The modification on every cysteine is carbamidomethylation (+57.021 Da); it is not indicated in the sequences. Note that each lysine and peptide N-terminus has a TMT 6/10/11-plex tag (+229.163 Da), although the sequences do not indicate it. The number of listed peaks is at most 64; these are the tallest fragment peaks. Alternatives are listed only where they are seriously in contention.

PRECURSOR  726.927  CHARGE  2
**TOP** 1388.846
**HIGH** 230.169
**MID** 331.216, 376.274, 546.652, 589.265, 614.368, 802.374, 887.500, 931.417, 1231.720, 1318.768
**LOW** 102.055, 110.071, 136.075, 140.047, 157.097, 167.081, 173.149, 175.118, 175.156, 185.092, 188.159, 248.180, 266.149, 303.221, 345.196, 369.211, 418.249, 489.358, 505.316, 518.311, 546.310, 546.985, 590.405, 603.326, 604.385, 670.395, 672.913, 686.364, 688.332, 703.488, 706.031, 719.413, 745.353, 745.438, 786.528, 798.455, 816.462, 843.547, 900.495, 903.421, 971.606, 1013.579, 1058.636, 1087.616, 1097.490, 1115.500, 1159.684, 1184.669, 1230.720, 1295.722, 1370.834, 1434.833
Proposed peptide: TSQGM(ox)LTLK (90%)
Formula: C57[13C]8H115N13[15N]2O19S
Monoisotopic mass: 1451.8423 Da
Protein: Eukaryotic translation initiation factor 3 subunit H (v1g168210, A7SA47)
Taxon: Nematostella vectensis
Residues the ladder does not order: none
Annotation: 230.169 [intact tag], 303.221 [a1+], 331.216 [b1+], 376.274 [y1+], 418.249 [b2+], 489.358 [y2+], 546.310 [b3+], 590.405 [y3+], 603.326 [b4+], 686.364 [b5-CH4SO+], 703.488 [y4+], 786.528 [y5-CH4SO+], 843.547 [y6-CH4SO+], 900.495 [b7-CH4SO+], 971.606 [y7-CH4SO+], 1013.579 [b8-CH4SO+], 1058.636 [y8-CH4SO+]

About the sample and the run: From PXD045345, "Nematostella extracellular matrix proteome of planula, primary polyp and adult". The sample analysed here came from Nematostella vectensis. The sample: material: decellularized mesoglea (extracellular matrix). The protease here was trypsin. The instrument in this experiment was Q Exactive.